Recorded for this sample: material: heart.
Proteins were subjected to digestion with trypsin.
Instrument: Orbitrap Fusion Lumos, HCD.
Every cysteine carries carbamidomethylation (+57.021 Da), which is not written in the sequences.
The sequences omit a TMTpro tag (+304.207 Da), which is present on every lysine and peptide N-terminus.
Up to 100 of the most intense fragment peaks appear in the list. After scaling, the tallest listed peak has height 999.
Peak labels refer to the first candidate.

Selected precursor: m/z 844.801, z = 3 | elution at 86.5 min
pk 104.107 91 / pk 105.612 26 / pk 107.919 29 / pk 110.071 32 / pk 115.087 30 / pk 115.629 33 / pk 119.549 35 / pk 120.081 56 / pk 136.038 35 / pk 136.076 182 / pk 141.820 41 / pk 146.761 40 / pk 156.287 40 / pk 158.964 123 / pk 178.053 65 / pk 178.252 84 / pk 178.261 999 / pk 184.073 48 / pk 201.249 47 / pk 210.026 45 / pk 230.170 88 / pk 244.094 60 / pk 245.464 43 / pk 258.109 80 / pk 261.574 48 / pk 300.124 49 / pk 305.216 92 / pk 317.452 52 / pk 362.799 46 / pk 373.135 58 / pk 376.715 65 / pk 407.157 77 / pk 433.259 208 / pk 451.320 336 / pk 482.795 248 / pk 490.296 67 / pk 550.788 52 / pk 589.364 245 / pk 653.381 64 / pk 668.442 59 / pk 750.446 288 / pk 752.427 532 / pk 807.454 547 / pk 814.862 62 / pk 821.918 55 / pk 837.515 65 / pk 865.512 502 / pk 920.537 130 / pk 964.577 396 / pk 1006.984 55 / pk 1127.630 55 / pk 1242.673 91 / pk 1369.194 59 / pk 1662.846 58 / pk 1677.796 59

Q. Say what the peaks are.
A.
ion	m/z
y1	451.320
y3	653.381
y5	807.454
y6	920.537
b3	490.296
b4	589.364
b5	752.427
b6	865.512
b7	964.577
b9	1242.673
a6	837.515
internal DQ	244.094
internal QE	258.109
internal DQE	373.135
internal YDQ	407.157
immonium Y	136.076
cleaved tag	305.216

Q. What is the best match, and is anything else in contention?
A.
#1 GGAVYLVYDQELLGPSDK 99%

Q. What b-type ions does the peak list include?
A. b3, b4, b5, b6, b7 and b9.

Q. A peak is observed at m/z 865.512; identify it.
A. That peak, m/z 865.512, is b6: the first 6 residues (GGAVYL), charge 1+.

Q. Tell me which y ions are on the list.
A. y1, y3, y5 and y6.